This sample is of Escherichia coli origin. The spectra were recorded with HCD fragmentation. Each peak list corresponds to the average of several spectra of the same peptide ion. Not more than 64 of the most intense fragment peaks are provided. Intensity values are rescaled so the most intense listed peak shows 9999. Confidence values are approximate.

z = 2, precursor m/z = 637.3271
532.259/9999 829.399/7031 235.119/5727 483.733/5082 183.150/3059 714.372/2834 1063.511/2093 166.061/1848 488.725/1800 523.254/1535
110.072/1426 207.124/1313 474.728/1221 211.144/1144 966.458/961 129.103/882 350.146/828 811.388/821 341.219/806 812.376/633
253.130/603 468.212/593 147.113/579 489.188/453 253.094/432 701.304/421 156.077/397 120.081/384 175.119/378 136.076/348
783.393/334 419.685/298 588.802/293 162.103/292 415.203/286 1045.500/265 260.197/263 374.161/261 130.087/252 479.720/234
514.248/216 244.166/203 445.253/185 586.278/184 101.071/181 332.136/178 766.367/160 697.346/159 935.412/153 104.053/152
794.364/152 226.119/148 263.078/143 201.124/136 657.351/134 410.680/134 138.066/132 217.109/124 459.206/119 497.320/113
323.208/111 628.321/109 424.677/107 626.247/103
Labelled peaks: {"147.11": "y1", "244.17": "y2", "341.22": "y3", "497.32": "y4", "657.35": "y5", "714.37": "y6", "829.40": "y7", "415.20": "y7++", "966.46": "y8", "483.73": "y8++", "1063.51": "y9", "532.26": "y9++", "588.80": "y10++", "211.14": "b2", "445.25": "b4", "129.10": "y1-H2O", "130.09": "y1-NH3", "323.21": "y3-H2O", "697.35": "y6-NH3", "812.38": "y7-NH3", "183.15": "a2", "628.32": "p-H2O++", "207.12": "PH-CO internal", "235.12": "PH internal", "253.09": "HN(+0.98) internal", "350.15": "PHN(+0.98) internal", "374.16": "GC(+57.02)R internal", "489.19": "N(+0.98)GC(+57.02)R internal", "110.07": "H immonium"}
Suggested sequence: PIPHN(+0.98)GC(+57.02)RPPK
Posterior probability: 0.99
Mods: deamidation on N5 and carbamidomethylation on C7; Calculated mass: 1272.6397 Da; Share of listed intensity explained: 77%; Protein match: Small ribosomal subunit protein uS11 (rpsK, P0A7R9); Location: 115-125